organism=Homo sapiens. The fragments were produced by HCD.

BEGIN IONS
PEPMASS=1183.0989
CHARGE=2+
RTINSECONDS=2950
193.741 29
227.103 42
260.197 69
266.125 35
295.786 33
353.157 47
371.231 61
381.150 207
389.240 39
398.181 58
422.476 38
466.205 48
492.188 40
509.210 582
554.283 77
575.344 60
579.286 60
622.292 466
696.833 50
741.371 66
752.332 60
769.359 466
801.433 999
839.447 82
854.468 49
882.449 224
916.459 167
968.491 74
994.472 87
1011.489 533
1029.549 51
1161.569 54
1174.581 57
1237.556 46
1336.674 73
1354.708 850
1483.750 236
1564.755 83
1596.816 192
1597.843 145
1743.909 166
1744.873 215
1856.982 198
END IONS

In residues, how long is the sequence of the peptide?
Peptide length = 20 residues.

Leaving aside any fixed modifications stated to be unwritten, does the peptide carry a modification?
Modified: yes (carbamylation on the N-terminus).

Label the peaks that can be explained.
260.197 y2 +LK, 389.240 y3 +E, 575.344 y5 +SV, 801.433 y7 +PE, 916.459 y8 +D, 1029.549 y9 +L, 1354.708 y12 +PEV, 1483.750 y13 +E, 1596.816 y14 +L, 1743.909 y15 +F, 1856.982 y16 +L, 381.150 b3 +(carb)-EAH, 509.210 b4 +Q, 622.292 b5 +L, 769.359 b6 +F, 882.449 b7 +L, 1011.489 b8 +E, 1336.674 b11 +PEV, 1564.755 b13 +LD, 371.231 y3-H2O, 492.188 b4-NH3, 752.332 b6-NH3, 994.472 b8-NH3, 353.157 a3, 741.371 a6, 1174.581 precursor-NH3(2+), 227.103 int(EP), 266.125 int(HQ), 554.283 int(PEVLD)

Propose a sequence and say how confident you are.
1. (carb)-EAHQLFLEPEVLDPESVELK (prob. 99%)

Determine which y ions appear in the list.
y2, y3, y5, y7, y8, y9, y12, y13, y14, y15 and y16.